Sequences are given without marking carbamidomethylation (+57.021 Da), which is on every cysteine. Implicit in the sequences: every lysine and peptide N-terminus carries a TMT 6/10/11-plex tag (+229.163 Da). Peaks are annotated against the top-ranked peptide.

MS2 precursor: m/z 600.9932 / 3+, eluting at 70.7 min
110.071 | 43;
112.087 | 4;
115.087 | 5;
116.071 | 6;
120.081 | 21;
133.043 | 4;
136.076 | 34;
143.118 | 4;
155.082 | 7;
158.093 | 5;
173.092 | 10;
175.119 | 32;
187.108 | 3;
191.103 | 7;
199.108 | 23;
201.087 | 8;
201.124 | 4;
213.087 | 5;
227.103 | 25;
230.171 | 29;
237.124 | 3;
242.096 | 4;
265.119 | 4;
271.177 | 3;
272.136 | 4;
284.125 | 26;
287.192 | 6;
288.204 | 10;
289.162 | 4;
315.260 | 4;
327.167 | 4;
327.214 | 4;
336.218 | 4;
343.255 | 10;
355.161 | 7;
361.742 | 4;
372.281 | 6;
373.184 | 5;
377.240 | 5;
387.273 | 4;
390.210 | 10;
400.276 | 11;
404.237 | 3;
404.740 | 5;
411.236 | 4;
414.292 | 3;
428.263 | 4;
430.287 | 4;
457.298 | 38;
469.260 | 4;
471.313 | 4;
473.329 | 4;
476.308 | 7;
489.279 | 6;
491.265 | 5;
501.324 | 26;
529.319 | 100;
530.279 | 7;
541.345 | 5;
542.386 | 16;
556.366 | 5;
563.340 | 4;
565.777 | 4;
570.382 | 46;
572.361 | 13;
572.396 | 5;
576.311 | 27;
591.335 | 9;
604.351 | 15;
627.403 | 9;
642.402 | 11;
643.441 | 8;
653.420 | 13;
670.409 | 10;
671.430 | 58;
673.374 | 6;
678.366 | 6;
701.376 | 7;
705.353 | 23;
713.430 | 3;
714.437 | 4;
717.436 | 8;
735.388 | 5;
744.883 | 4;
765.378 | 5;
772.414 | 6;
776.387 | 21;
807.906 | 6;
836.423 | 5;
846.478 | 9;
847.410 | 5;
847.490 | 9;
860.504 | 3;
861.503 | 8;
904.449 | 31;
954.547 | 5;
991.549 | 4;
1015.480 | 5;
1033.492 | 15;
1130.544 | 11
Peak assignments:
175.119	y_1
289.162	y_2
390.210	y_3
489.279	y_4
576.311	y_5
705.353	y_6
776.387	y_7
904.449	y_9
1033.492	y_10
1130.544	y_11
565.777	y_11^2+
287.192	b_1
400.276	b_2
457.298	b_3
570.382	b_4
671.430	b_5
954.547	b_8
158.093	y_1-17
272.136	y_2-17
373.184	y_3-17
1015.480	y_10-18
653.420	b_5-18
372.281	a_2
542.386	a_4
643.441	a_5
284.125	int PEG
355.161	int PEGA
112.087	immonium R-17
230.171	cleaved tag
Potential peptides: {"GIGLTPEGAAESVTNR": 0.99}
Mods: only the fixed ones
Chemical formula: C73[13C]4H130N21[15N]O27
Calculated monoisotopic mass: 1799.9580 Da
Precursor mass error: -0.1 ppm
Intensity explained: 42%
Bonds covered: 15 of 15
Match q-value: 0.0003
Protein's organism: Synechococcus elongatus
Order taken from the database: none

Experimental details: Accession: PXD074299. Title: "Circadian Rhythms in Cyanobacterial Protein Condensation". Species of origin: Synechococcus elongatus PCC 7942 = FACHB-805. Digestion enzyme: trypsin. Fragmentation: HCD; instrument: Orbitrap Fusion Lumos.